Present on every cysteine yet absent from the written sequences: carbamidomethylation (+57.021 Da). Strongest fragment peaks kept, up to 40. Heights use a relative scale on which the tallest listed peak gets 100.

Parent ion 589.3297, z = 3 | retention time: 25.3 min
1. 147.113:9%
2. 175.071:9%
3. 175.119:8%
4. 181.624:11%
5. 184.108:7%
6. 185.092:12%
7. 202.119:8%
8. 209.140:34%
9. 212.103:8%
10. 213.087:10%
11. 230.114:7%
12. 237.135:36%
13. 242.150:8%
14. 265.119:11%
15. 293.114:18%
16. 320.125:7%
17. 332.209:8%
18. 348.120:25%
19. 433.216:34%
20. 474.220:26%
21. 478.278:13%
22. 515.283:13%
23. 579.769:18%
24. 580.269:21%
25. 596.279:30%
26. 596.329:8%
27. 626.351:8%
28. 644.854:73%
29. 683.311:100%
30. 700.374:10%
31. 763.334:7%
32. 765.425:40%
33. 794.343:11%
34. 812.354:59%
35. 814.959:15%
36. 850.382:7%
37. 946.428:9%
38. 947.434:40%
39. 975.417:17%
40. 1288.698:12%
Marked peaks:
ion	m/z
y12++	644.854
y14++	765.425
b2	237.135
a2	209.140
y15++	814.959
y5	515.283
b4	478.278
y12	1288.698
y13-NH3++	700.374
y1	147.113
b11++	626.351
b3-H2O	332.209
y11++	596.329
Candidates, best first:
- HVLQPPPRPTQPPSSK, 0.90
Monoisotopic mass: 1764.9635 Da
Precursor error: +2.1 ppm
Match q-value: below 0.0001
Another precursor seems to contribute: DSYESYGNSR [z=2] - y1 175.119, y4 433.216, y5 596.279, y6 683.311, y7 812.354, y8 975.417

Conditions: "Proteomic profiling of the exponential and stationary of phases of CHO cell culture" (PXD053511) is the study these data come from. Taxon: Cricetulus griseus. Cells treated briefly with cycloheximide, pelleted, RIPA lysis with sonication, semi-automated SP3 tryptic digestion; nano-LC C18 (50 cm PepMap) 140 min gradient, Orbitrap Eclipse positive-mode DDA with HCD, Orbitrap MS2. Sample conditions: strain: CHO-K1GS (non-antibody producing); material: cell pellet; medium: CD FortiCHO with 4 mM L-glutamine; treatment: cycloheximide before harvest; dose: 100 µg/ml for 5 min; time: 96 h (exponential phase). Peptides were produced with trypsin as the protease. Spectra were acquired by HCD fragmentation; the instrument was Orbitrap Eclipse.